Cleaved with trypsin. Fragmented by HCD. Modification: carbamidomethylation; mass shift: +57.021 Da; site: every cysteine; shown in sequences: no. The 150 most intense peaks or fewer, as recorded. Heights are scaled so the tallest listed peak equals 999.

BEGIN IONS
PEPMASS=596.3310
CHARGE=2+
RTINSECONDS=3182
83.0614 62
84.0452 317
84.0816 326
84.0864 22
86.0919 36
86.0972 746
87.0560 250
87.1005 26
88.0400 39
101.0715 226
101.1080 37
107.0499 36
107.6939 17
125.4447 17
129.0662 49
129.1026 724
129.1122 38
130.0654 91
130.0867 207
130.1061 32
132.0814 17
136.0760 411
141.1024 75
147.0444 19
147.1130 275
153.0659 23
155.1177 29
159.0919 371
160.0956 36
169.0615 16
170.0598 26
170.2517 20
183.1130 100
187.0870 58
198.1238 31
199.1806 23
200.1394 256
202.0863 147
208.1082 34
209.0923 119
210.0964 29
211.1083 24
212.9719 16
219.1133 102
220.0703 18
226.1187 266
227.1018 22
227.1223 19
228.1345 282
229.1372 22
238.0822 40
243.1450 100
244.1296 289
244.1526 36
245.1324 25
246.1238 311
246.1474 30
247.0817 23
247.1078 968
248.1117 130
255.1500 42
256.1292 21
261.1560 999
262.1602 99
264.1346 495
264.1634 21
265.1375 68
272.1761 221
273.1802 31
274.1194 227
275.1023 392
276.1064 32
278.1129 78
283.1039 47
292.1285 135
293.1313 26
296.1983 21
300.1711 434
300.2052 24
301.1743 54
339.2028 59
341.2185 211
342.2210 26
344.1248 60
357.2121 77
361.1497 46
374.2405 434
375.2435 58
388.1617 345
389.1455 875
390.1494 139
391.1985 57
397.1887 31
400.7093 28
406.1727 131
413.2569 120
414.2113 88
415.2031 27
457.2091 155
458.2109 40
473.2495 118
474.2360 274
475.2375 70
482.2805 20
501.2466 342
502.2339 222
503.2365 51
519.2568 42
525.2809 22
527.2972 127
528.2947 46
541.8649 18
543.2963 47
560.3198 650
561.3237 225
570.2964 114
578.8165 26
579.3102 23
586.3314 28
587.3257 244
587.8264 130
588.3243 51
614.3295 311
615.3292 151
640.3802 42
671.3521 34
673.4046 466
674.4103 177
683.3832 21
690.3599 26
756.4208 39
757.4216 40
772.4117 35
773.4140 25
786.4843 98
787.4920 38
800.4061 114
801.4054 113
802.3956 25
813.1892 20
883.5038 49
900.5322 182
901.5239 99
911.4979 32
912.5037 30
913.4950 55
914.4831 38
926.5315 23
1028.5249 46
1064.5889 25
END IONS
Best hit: QYNIIWLNK
Match confidence: almost certain
Modified residues: none
Formula: C57H86N14O14
Mass error: +2.2 ppm
Observed mass: 1190.647 Da
Residues the ladder does not order: Q1-Y2
Peak assignments: 84.0452 (imm(Q-17)), 84.0816 (imm(K-17)), 86.0972 (imm(L/I)), 87.0560 (imm(N)), 87.1005 (imm(L/I) isotope), 101.0715 (a1), 101.1080 (imm(K)), 129.1026 (y1-18), 130.0867 (y1-17), 136.0760 (imm(Y)), 147.1130 (y1), 159.0919 (imm(W)), 160.0956 (imm(W) isotope), 200.1394 (internal NI-28), 228.1345 (internal NI), 229.1372 (internal NI isotope), 243.1450 (y2-18), 244.1296 (y2-17), 245.1324 (y2-17 isotope), 261.1560 (y2), 262.1602 (y2 isotope), 264.1346 (a2), 265.1375 (a2 isotope), 272.1761 (internal IW-28), 273.1802 (internal IW-28 isotope), 274.1194 (b2-18), 275.1023 (b2-17), 276.1064 (b2-17 isotope), 278.1129 (internal YN), 292.1285 (b2), 293.1313 (b2 isotope), 300.1711 (internal IW), 301.1743 (internal IW isotope), 341.2185 (internal NII), 342.2210 (internal NII isotope), 357.2121 (y3-17), 374.2405 (y3), 375.2435 (y3 isotope), 388.1617 (b3-18), 389.1455 (b3-17), 390.1494 (b3-17 isotope), 391.1985 (internal YNI), 406.1727 (b3), 413.2569 (internal IIW), 414.2113 (internal WLN), 501.2466 (b4-18), 502.2339 (b4-17), 503.2365 (b4-17 isotope), 519.2568 (b4), 527.2972 (internal NIIW), 543.2963 (y4-17), 560.3198 (y4), 561.3237 (y4 isotope), 587.3257 (precursor-18^2), 587.8264 (precursor-18^2 isotope), 588.3243 (precursor-18^2 2nd isotope), 614.3295 (b5-18), 615.3292 (b5-18 isotope), 673.4046 (y5), 674.4103 (y5 isotope), 786.4843 (y6), 787.4920 (y6 isotope), 800.4061 (b6-18), 801.4054 (b6-18 isotope), 883.5038 (y7-17), 900.5322 (y7), 913.4950 (b7-18), 914.4831 (b7-17), 1028.5249 (b8-17)